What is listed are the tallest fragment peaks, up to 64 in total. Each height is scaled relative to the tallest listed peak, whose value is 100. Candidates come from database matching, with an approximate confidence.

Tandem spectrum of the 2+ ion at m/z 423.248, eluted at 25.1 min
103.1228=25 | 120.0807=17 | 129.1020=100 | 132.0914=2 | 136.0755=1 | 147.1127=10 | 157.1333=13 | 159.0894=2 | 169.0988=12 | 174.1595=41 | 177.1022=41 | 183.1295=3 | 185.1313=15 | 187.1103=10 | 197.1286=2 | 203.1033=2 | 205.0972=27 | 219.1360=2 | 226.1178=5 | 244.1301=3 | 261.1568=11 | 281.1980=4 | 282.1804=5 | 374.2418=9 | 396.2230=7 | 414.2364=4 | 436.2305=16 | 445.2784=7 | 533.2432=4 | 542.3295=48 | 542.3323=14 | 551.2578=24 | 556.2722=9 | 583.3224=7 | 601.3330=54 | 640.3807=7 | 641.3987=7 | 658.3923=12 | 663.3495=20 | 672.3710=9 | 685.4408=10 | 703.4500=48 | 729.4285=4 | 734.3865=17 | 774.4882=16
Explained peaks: 147.1127 y1 +K | 261.1568 y2 +N | 374.2418 y3 +L | 445.2784 y4 +A | 542.3295 y5 +P | 641.3987 y6 +V | 205.0972 b2 +GF | 129.1020 y1-H2O | 244.1301 y2-NH3 | 177.1022 a2 | 282.1804 internal PAL | 396.2230 internal PALN | 120.0807 F immonium
Possible sequences:
1. GFVPALNK	99%
Modifications: none
Chemical formula: C40H64N10O10
Intensity explained: 42%
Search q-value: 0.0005
Residues whose order the peaks leave open: G1-F2

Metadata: The digestion used trypsin.